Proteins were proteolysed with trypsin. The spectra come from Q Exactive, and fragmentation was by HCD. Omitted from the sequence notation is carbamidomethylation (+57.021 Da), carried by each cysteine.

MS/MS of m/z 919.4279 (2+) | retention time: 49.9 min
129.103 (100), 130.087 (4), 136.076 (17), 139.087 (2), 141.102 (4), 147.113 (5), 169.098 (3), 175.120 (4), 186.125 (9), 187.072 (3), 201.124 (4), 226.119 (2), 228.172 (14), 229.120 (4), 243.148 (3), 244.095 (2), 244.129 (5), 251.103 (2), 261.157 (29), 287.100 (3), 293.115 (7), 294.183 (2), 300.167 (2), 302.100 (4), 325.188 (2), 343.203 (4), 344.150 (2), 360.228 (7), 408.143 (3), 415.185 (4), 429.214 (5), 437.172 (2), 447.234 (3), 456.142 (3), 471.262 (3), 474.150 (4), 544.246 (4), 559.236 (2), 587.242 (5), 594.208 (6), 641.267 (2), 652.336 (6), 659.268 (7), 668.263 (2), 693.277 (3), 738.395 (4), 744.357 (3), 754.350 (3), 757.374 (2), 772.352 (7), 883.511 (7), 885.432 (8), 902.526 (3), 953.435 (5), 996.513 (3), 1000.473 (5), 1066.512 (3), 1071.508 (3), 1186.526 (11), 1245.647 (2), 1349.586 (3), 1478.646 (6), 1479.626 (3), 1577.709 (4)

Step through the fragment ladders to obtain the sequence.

Taking the precursor at m/z 919.4279 with its charge of 2+, we get a neutral mass of 1836.841 Da.

From a start of water plus a proton (19.018), the y ions read from the C-terminal end:
y2 261.157: +242.139 = a gap consistent with E + L/I, or K + N
y3 360.228: +99.071 = V
y5 652.336: +292.108 = a gap consistent with E + Y
y 953.435: +301.099 = a gap consistent with D + W
y 1066.512: +113.077 = L/I
Subtract the last y ion from the whole peptide (MH+): 771.34 = a gap (residues unknown)

b-ion ladder, read starting at the N-terminus, from a single proton (1.007):
b2 186.125: +185.118 = a gap consistent with G + K
b3 243.148: +57.023 = G
b4 300.167: +57.019 = G
b5 429.214: +129.047 = E
b6 544.246: +115.032 = D
b7 659.268: +115.022 = D
b8 772.352: +113.084 = L/I
b9 885.432: +113.080 = L/I
b10 1000.473: +115.041 = D
b11 1071.508: +71.035 = A
b12 1186.526: +115.018 = D
b13 1349.586: +163.060 = Y
b14 1478.646: +129.060 = E
b15 1577.709: +99.063 = V
MH+ minus water minus the last b ion: 242.13 = a gap consistent with E + L/I, or K + N

Putting the steps together: [185.118]GGEDDLLDADYEV[242.139]. This is not a full sequence. Any L could be I.

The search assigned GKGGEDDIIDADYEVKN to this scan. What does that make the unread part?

GK weighs 185.116, for the gap of 185.118.
KN weighs 242.138, for the gap of 242.139.
Peptide mass: 1836.838 Da (calculated).

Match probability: 0.99
Marked peaks: 136.08 is Imm-Y, 169.10 is b2-NH3, 186.13 is b2, 187.07 is int GE, 201.12 is int DI-CO, 226.12 is b3-NH3, 228.17 is int VK, 229.12 is int DI, 243.15 is b3, 244.10 is int GGE, 244.13 is y2-NH3, 261.16 is y2, 293.12 is int YE, 300.17 is b4, 302.10 is int GED, 343.20 is y3-NH3, 344.15 is int DDI, 360.23 is y3, 408.14 is int DYE, 415.19 is int IDAD, 429.21 is b5, 471.26 is y4-H2O, 544.25 is b6, 641.27 is b7-H2O, 652.34 is y5, 659.27 is b7, 744.36 is a8, 754.35 is b8-H2O, 772.35 is b8, 885.43 is b9, 953.44 is y8, 1000.47 is b10, 1066.51 is y9, 1071.51 is b11, 1186.53 is b12, 1349.59 is b13, 1478.65 is b14, 1577.71 is b15